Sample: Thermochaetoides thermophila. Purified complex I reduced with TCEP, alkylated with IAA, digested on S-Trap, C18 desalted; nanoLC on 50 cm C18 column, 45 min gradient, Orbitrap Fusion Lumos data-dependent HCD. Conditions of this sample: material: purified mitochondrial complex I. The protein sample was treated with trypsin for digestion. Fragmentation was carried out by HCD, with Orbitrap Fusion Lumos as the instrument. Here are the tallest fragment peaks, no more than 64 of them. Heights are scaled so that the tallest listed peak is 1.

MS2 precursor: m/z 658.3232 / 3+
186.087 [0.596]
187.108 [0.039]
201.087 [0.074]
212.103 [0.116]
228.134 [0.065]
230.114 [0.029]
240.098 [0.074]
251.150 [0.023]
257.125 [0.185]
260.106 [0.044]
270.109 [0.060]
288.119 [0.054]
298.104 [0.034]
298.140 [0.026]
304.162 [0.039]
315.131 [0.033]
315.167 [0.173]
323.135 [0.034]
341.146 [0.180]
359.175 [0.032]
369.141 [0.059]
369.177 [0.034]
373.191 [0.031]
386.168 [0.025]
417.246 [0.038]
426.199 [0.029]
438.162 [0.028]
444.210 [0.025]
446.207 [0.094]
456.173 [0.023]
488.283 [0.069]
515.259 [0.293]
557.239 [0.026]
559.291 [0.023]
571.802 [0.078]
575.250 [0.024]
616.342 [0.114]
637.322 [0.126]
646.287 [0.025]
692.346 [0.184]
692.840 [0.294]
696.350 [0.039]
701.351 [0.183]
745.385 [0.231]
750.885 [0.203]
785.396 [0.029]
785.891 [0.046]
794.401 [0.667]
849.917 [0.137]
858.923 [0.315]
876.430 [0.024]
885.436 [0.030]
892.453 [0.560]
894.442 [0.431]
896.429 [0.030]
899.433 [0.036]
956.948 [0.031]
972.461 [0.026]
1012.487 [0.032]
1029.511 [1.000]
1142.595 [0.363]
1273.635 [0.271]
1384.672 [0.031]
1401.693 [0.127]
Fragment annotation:
| m/z | ion |
|---|---|
| 304.16 | y2 +ER |
| 417.25 | y3 +I |
| 488.28 | y4 +A |
| 616.34 | y5 +Q |
| 745.39 | y6 +E |
| 892.45 | y7 +F |
| 1029.51 | y8 +H |
| 515.26 | y8++ |
| 1142.60 | y9 +I |
| 571.80 | y9++ |
| 1273.64 | y10 +M |
| 637.32 | y10++ |
| 1401.69 | y11 +Q |
| 701.35 | y11++ |
| 750.89 | y12++ +V |
| 794.40 | y13++ +S |
| 858.92 | y14++ +E |
| 894.44 | y15++ +A |
| 186.09 | b2 +AN |
| 257.13 | b3 +A |
| 386.17 | b4 +E |
| 1012.49 | y8-NH3 |
| 1384.67 | y11-NH3 |
| 692.35 | y11-H2O++ |
| 692.84 | y11-NH3++ |
| 785.40 | y13-H2O++ |
| 785.89 | y13-NH3++ |
| 849.92 | y14-H2O++ |
| 885.44 | y15-H2O++ |
| 240.10 | b3-NH3 |
| 369.14 | b4-NH3 |
| 456.17 | b5-NH3 |
| 187.11 | internal SV |
| 201.09 | internal AE |
| 228.13 | internal VQ |
| 251.15 | internal IH |
| 260.11 | internal QM |
| 270.11 | internal AES-H2O |
| 288.12 | internal AES |
| 315.13 | internal NAE |
| 315.17 | internal SVQ |
| 359.18 | internal VQM |
| 373.19 | internal QMI |
| 444.21 | internal ESVQ |
| 446.21 | internal SVQM |
Candidates:
- ANAESVQMIHFEQAIER, probability 99%
PTMs: none
Calculated mass: 1971.9473 Da
Precursor mass error: +0.3 ppm
Matched intensity: 91%
Protein: Mitochondrial respiratory chain complexes assembly protein rca1-like protein (CTHT_0029080, G0S820)
Position in protein: 685-701
Taxon: Chaetomium thermophilum